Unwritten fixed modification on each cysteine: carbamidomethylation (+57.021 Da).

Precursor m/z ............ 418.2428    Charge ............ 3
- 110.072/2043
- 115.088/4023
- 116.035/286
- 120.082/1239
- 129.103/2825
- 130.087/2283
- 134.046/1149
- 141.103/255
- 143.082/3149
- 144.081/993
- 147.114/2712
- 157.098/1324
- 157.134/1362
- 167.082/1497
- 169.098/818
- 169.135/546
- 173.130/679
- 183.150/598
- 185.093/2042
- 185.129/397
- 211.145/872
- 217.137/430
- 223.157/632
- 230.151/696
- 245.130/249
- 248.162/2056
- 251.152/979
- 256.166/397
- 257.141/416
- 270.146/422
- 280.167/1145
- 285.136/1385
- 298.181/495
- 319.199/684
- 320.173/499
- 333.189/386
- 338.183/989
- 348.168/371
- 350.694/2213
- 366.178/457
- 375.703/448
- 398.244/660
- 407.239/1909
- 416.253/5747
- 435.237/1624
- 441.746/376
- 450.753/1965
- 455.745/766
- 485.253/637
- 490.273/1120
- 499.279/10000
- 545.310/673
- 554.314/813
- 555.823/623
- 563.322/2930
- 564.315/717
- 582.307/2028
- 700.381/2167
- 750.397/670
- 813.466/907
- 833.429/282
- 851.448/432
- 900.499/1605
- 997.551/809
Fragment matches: 147.11 = y1, 248.16 = y2, 319.20 = y3, 416.25 = y4, 563.32 = y5, 700.38 = y6, 350.69 = y6²⁺, 813.47 = y7, 407.24 = y7²⁺, 900.50 = y8, 450.75 = y8²⁺, 997.55 = y9, 499.28 = y9²⁺, 333.19 = y9³⁺, 555.82 = y10²⁺, 143.08 = b2, 256.17 = b3, 129.10 = y1-H2O, 130.09 = y1-NH3, 230.15 = y2-H2O, 398.24 = y4-H2O, 545.31 = y5-H2O, 441.75 = y8-H2O²⁺, 490.27 = y9-H2O²⁺, 115.09 = a2, 141.10 = internal PA-CO, 157.10 = internal PS-CO, 157.13 = internal AI-CO, 167.08 = internal PS-H2O, 169.10 = internal PA, 183.15 = internal IP-CO, 185.09 = internal PS, 185.13 = internal AI, 211.15 = internal IP, 217.14 = internal FP-CO, 223.16 = internal LH-CO, 245.13 = internal FP, 251.15 = internal LH, 257.14 = internal HF-CO, 270.15 = internal PAT, 285.14 = internal HF, 320.17 = internal SLH-H2O, 338.18 = internal SLH, 435.24 = internal PSLH, 485.25 = internal SLHF, 582.31 = internal PSLHF, 110.07 = Imm-H, 120.08 = Imm-F
Candidate peptides: {"AAIPSLHFPATK": "secure, 99%"}
Modified residues: none
Molecular formula: C59H93N15O15
Calculated mass: 1251.6976 Da
Mass error: +7.2 ppm
Intensity explained: 88%
Protein's organism: Homo sapiens
Stretches of unproven order: none

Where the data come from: Source species: Homo sapiens. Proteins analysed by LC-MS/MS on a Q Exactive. Experimental condition: method: Q Exactive, LC-MS/MS. These are HCD spectra.